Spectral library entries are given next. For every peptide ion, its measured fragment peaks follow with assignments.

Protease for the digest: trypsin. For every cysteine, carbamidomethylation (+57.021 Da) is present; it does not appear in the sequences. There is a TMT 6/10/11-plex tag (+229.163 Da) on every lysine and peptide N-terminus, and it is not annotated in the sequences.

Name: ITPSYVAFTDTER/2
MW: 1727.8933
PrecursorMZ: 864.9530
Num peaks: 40
116.07 17
120.08 12 immonium F
136.07 21 immonium Y
158.09 20 y1-NH3
173.15 8
175.12 100 y1
175.15 7
176.17 6
188.16 9
192.12 5
230.17 65 whole tag
343.26 23 b1
400.27 6
400.32 5
405.21 50 y3
416.31 6 a2
444.30 52 b2
481.29 5
527.34 5
604.25 6 y5-NH3
628.38 15 b4
763.44 11
768.34 8 y6
791.45 9 b5
842.94 25
848.34 5
849.95 7
855.94 25 precursor-H2O++
856.46 11
857.48 5
890.50 5
890.52 8 b6
938.46 8 y8
962.57 5
1108.63 5 b8
1210.66 6
1285.60 28 y11
1324.70 8 b10
1386.63 5 y12
1571.76 6
Confidence: near certain